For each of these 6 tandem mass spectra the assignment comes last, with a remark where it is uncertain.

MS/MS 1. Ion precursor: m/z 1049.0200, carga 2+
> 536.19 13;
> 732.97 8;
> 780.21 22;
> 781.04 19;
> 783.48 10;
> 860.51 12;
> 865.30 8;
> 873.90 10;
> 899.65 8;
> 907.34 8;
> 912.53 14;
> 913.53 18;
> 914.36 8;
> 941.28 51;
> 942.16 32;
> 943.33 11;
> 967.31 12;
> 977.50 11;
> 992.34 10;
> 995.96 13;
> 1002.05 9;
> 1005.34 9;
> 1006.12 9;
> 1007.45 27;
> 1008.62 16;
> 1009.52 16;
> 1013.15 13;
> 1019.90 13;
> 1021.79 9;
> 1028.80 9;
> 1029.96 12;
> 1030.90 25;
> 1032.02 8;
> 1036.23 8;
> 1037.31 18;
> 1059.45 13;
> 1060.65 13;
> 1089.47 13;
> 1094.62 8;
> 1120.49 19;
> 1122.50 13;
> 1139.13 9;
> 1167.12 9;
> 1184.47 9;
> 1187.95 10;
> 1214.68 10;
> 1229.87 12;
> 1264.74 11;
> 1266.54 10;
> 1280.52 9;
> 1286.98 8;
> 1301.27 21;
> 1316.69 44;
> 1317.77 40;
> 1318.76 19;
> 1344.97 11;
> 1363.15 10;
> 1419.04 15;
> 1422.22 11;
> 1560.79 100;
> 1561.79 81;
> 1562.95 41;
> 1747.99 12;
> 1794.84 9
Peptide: YWGEPFPVIFLDDIGEAK selected as M+1
Conf.: favoured, 65%
Close rivals: something else - outside chance, 35%
Assignments: 536.19 -> b4 | 780.21 -> b6 | 860.51 -> y8 | 873.90 -> y16++ | 1007.45 -> y9 | 1008.62 -> y9 13C | 1089.47 -> b9 | 1120.49 -> y10 | 1316.69 -> y12 | 1317.77 -> y12 13C | 1560.79 -> y14 | 1561.79 -> y14 13C

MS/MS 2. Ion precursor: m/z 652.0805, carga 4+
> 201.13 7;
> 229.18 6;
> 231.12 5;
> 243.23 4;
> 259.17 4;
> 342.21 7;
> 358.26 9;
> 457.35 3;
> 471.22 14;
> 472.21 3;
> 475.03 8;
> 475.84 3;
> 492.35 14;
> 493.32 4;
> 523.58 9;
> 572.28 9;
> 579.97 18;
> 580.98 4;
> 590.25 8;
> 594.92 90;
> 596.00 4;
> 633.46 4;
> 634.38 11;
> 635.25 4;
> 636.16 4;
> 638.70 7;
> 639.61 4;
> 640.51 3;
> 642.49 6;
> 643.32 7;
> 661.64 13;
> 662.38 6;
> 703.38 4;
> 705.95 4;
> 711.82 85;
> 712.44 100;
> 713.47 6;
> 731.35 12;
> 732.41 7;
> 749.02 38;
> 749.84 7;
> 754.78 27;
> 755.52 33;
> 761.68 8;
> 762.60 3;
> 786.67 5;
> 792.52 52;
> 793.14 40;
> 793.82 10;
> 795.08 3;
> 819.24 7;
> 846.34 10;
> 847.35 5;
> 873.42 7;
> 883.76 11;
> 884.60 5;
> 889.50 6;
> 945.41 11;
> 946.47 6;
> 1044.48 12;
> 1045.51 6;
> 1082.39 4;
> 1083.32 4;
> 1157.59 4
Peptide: DILEYGM[Oxidation]EDVTYLRPGPVGGIHR selected as M+2
Conf.: secure, 99%
Residues the ladder does not order: D1-I2, G6-M7, G16-R23
Assignments: 201.13 -> a2 | 229.18 -> b2 | 342.21 -> b3 | 471.22 -> b4 | 472.21 -> b4 13C | 475.03 -> y13+++ | 523.58 -> y10++ | 579.97 -> y11++ | 634.38 -> b5 | 635.25 -> b5 13C | 661.64 -> y12++ | 711.82 -> y13++ or y19+++ | 754.78 -> y20+++ | 761.68 -> y14++ | 792.52 -> y8 | 819.24 -> y15++ | 883.76 -> y16++ | 889.50 -> y9 | 1082.39 -> b9 | 1083.32 -> b9 13C

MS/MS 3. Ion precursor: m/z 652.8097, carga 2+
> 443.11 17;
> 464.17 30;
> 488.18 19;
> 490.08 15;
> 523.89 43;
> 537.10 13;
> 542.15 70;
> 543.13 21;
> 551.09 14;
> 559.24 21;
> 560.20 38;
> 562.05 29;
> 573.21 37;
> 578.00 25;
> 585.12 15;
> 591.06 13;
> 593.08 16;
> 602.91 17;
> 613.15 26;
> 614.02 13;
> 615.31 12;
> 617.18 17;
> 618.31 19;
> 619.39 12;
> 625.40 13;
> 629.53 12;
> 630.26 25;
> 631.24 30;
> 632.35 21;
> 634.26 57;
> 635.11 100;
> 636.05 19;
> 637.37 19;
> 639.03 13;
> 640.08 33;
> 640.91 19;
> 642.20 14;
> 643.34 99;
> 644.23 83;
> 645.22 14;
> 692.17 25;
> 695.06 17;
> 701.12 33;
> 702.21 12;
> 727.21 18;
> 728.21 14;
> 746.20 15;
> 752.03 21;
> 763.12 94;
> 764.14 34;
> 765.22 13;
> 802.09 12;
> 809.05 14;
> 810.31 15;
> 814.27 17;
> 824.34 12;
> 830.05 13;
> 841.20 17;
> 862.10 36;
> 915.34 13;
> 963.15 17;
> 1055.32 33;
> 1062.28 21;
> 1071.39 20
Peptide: AEEIVANNPNAY
Conf.: favoured, 70%
Close rivals: something else - outside chance, 30%
Assignments: 443.11 -> b4 | 464.17 -> y4 | 542.15 -> b5 | 543.13 -> b5 13C | 560.20 -> y5-H2O | 578.00 -> y5 | 613.15 -> b6 | 614.02 -> b6 13C | 643.34 -> p-H2O++ | 692.17 -> y6 | 727.21 -> b7 | 763.12 -> y7 | 764.14 -> y7 13C | 841.20 -> b8 | 862.10 -> y8

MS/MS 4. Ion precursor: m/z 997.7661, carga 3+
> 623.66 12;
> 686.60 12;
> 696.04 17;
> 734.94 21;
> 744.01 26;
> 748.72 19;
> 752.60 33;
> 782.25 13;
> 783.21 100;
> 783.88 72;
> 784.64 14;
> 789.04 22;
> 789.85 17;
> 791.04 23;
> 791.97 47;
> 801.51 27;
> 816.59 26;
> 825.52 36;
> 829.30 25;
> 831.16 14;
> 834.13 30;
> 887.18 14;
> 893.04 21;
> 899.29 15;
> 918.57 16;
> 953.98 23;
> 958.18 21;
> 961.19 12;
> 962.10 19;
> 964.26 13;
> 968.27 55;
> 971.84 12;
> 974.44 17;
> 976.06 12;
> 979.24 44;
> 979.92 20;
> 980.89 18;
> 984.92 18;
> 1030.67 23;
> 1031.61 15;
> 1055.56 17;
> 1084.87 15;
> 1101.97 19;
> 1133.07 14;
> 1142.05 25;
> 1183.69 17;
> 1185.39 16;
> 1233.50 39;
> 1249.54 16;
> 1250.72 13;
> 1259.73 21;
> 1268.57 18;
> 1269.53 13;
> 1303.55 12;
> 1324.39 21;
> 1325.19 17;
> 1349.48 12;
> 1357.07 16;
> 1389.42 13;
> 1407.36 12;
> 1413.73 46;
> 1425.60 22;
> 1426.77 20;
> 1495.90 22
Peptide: YYQAGSSEM[Oxidation]YGATPPPQDENTMFHPR selected as M+1
Conf.: probable, 85%
Close rivals: something else - outside chance, 15%
Residues the ladder does not order: Y1-Q3, G5-M9, Y10-A12, P15-N20, T21-R26
Assignments: 734.94 -> y12++ | 783.21 -> y13++ | 801.51 -> b15-H2O++ | 834.13 -> y14++ | 979.24 -> y17++ | 1101.97 -> b20++ | 1233.50 -> y22++ | 1268.57 -> y23++ | 1324.39 -> b12 | 1325.19 -> b12 13C | 1425.60 -> b13 | 1426.77 -> b13 13C

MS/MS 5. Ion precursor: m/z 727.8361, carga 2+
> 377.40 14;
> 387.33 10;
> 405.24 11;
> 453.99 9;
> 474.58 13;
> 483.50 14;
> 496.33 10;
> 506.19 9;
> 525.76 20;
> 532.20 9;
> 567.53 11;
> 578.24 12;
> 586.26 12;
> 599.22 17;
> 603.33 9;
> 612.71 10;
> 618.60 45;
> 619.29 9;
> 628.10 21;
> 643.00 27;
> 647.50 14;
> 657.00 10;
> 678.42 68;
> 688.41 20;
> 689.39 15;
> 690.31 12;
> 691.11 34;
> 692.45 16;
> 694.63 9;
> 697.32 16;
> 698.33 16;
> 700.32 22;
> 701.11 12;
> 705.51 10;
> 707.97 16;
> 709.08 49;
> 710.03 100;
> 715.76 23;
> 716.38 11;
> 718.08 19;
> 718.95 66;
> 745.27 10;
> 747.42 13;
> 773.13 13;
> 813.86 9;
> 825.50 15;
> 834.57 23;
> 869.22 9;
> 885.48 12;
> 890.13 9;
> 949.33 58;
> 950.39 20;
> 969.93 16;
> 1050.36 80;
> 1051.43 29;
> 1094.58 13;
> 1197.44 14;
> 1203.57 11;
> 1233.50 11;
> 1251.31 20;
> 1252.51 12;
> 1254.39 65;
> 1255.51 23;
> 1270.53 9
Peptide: VTGFTN[Deamidated]SEEDAVGK
Conf.: secure, 99%
Residues the ladder does not order: N6-S7, E8-V12, G13-K14
Assignments: 405.24 -> b4 | 506.19 -> b5 | 525.76 -> y10++ | 599.22 -> y11++ | 603.33 -> b6-H2O | 678.42 -> y13++ | 691.11 -> b7-NH3 | 718.95 -> p-H2O++ | 747.42 -> y7 | 949.33 -> y9 | 950.39 -> y9 13C | 1050.36 -> y10 | 1051.43 -> y10 13C | 1197.44 -> y11 | 1233.50 -> b12-H2O | 1251.31 -> b12 | 1254.39 -> y12 | 1255.51 -> y12 13C

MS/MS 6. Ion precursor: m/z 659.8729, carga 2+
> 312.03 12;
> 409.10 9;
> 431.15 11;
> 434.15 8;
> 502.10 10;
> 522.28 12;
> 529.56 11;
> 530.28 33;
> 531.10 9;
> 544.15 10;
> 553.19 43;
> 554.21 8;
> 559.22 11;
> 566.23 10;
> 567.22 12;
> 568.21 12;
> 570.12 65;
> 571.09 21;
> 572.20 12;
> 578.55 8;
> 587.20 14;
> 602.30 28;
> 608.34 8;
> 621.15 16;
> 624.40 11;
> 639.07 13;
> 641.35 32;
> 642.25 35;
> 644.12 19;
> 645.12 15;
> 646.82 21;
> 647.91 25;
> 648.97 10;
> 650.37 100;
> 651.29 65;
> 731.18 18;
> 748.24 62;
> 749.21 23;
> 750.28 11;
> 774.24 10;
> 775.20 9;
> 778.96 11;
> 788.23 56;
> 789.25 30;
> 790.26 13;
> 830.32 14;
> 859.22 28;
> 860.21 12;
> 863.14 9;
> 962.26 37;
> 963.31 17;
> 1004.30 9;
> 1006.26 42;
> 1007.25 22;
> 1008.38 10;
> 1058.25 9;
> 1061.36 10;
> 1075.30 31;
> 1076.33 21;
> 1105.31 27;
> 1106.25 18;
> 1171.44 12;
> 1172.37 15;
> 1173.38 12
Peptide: VIVFAGSPITADK selected as M+1
Conf.: secure, 99%
Residues the ladder does not order: V1-I2, P8-I9, T10-D12
Assignments: 312.03 -> b3 | 431.15 -> a4 | 434.15 -> y4 | 502.10 -> a5 | 530.28 -> b5 | 531.10 -> b5 13C | 553.19 -> y11++ | 587.20 -> b6 | 644.12 -> y6 | 650.37 -> p-H2O++ | 731.18 -> y7 | 788.23 -> y8 | 789.25 -> y8 13C | 859.22 -> y9 | 860.21 -> y9 13C | 1006.26 -> y10 | 1007.25 -> y10 13C | 1105.31 -> y11 | 1106.25 -> y11 13C | 1171.44 -> b12

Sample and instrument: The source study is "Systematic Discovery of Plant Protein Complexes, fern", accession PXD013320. Sample organism: Ceratopteris richardii. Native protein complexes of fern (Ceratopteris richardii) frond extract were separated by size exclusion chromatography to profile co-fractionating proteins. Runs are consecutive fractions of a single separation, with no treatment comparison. Frozen fronds powdered, extracted in Tris/NaCl/NP40 buffer, fractionated by SEC (BioSep SEC-s4000), SP3 bead digestion with trypsin, C18 desalting, Orbitrap Fusion data-dependent CID, 75 min gradient. Proteins were cut into peptides with trypsin. The peptides were measured on Orbitrap Fusion. Fragment m/z values are accurate only to about 0.5.